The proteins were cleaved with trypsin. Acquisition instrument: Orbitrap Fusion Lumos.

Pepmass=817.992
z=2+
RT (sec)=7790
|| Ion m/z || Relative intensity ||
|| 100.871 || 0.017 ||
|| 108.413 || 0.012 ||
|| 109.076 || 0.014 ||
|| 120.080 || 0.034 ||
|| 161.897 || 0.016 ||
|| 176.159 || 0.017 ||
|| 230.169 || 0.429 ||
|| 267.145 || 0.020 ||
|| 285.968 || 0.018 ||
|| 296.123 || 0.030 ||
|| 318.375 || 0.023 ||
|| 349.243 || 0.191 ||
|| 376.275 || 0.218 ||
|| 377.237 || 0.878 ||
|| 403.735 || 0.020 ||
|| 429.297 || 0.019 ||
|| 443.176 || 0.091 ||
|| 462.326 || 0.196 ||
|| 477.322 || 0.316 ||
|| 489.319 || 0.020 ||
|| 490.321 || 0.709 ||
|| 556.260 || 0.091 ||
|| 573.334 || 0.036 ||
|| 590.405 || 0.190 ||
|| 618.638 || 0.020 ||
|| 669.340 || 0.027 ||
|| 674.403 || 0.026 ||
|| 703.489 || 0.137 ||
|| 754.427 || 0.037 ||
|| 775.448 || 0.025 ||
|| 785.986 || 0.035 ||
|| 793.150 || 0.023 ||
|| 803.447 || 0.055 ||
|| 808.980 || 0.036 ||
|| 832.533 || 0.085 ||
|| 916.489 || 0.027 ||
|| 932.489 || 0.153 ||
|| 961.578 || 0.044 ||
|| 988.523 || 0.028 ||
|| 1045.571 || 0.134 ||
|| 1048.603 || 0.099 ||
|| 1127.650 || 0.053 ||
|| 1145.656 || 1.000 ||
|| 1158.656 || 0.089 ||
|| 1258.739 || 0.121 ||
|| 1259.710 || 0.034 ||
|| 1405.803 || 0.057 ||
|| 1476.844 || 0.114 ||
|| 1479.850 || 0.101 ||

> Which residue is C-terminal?
Lysine (K)

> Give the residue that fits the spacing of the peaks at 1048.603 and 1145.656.
The difference is 97.053, which corresponds to proline (P), residue mass 97.053.

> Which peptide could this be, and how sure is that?
[TMT6plex]-FIPSEELITK[TMT6plex] - 0.99

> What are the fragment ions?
{"1145.656": "y8", "377.237": "b1", "490.321": "b2", "230.169": "intact tag", "477.322": "y2", "376.275": "y1", "462.326": "a2", "349.243": "a1", "590.405": "y3", "932.489": "b6", "703.489": "y4", "1045.571": "b7", "1258.739": "y9", "1048.603": "y7", "556.260": "internal PSEEL", "443.176": "internal PSEE", "1158.656": "b8", "832.533": "y5", "803.447": "b5", "1127.650": "y8-18", "961.578": "y6", "808.980": "prec-18(2+)", "573.334": "y8(2+)", "1259.710": "b9", "120.080": "immonium F", "669.340": "internal PSEELI", "674.403": "b4", "775.448": "a5"}